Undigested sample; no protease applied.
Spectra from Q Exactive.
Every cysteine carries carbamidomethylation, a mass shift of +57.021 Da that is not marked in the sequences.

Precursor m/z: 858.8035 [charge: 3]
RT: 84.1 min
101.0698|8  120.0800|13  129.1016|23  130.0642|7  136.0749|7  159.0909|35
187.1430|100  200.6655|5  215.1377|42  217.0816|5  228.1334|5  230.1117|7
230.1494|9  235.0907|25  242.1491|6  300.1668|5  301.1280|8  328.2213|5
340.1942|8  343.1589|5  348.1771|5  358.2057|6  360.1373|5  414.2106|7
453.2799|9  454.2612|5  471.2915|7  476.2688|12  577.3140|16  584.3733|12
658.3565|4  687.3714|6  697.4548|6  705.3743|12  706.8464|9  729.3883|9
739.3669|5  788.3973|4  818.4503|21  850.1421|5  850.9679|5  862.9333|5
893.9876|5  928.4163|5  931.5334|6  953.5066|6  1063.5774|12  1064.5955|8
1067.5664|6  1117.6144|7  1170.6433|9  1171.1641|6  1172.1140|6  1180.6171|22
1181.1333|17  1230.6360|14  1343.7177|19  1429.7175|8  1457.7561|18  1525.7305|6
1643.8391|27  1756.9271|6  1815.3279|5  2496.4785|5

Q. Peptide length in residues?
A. Its length is 22 residues.

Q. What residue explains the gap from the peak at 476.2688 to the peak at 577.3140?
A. For a gap of 101.0452, the match is threonine (T), with residue mass 101.0477.

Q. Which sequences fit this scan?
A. TILDNLAARDFINWLIQTKITD - very strong, 99%

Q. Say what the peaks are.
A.
101.0698: Q immonium
120.0800: F immonium
159.0909: W immonium
187.1430: a2
215.1377: b2
217.0816: y2-H2O
228.1334: internal NL
230.1117: internal QT
230.1494: internal TK
235.0907: y2
242.1491: internal IQ
300.1668: internal WL
301.1280: internal NW
328.2213: b3
340.1942: internal QTK-H2O
343.1589: internal LDN
348.1771: y3
358.2057: internal QTK
414.2106: internal INW
471.2915: internal IQTK
476.2688: y4
577.3140: y5
687.3714: y6-H2O
705.3743: y6
729.3883: b13²⁺
818.4503: y7
931.5334: y8
1117.6144: y9
1170.6433: b20²⁺
1172.1140: y20-NH3²⁺
1180.6171: y20²⁺
1230.6360: b11
1343.7177: b12
1457.7561: b13
1643.8391: b14
1756.9271: b15

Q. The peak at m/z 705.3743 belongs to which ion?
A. It is y6 at m/z 705.3743: the last 6 residues (QTKITD), charge 1+.